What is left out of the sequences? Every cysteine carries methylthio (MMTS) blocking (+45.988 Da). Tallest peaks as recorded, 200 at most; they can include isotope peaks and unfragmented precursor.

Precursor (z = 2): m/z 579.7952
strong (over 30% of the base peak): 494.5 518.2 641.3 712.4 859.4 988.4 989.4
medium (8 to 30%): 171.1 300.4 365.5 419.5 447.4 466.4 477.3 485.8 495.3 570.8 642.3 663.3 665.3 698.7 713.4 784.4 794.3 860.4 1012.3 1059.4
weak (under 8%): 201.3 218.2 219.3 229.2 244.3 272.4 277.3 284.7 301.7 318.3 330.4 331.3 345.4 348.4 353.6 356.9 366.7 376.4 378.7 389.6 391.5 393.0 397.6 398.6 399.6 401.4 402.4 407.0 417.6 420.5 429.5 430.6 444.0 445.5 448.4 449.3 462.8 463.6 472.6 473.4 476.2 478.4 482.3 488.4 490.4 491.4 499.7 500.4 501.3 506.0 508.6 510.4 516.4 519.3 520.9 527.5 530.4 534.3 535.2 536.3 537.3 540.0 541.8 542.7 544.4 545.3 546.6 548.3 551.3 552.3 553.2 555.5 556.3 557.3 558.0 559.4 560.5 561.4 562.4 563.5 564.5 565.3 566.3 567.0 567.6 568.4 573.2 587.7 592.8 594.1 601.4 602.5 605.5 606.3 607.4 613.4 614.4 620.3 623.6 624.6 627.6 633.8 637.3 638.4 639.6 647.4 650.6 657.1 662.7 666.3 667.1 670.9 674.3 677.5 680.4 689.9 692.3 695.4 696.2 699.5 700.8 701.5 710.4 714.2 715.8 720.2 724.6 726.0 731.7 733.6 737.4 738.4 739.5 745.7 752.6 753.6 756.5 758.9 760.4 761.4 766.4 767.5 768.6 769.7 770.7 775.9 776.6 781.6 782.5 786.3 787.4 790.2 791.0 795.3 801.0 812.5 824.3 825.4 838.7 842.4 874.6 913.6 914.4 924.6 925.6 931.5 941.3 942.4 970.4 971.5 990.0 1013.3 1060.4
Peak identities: y(8) = 988.4; y(7) = 859.4; y(5) = 641.3; y(6) = 712.4; y(4) = 494.5; b(5) = 518.2; y(8) 13C = 989.4; y(7) 13C = 860.4; parent-H2O++ = 570.8; y(6) 13C = 713.4; b(4) = 447.4; y(5) 13C = 642.3; y(9) = 1059.4; b(6) = 665.3; b(9) = 1012.3; b(7) = 794.3; y(8)-H2O++ = 485.8; y(4)-NH3 = 477.3; y(4) 13C = 495.3; b(2) = 171.1; b(8) = 941.3; b(5) 13C = 519.3; y(9) 13C = 1060.4; b(9) 13C = 1013.3; b(7) 13C = 795.3; y(2) = 218.2; b(6) 13C = 666.3; b(4) 13C = 448.4; y(8)-H2O = 970.4; y(4)-H2O = 476.2; b(8) 13C = 942.4; y(8)-H2O 13C = 971.5; y(4)-NH3 13C = 478.4
Putative peptide: VAEFAFEFAK, 99%
Calculated monoisotopic mass: 1157.5757 Da | Error: +0.1 ppm | Intensity explained: 64% | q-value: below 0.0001 | Protein's organism: Bemisia tabaci | Neutral mass: 1157.576 Da

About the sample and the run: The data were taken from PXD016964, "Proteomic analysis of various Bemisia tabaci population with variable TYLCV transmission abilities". The sample derives from Bemisia tabaci. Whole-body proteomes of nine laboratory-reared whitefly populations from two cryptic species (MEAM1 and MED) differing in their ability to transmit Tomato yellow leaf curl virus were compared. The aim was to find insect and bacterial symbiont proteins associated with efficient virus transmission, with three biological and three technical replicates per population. Sample details: material: whole adult insects; medium: cotton seedlings. The protease used was trypsin. Spectrometer: LTQ Orbitrap Velos. Fragments were measured at unit resolution, so match them within 0.5 m/z.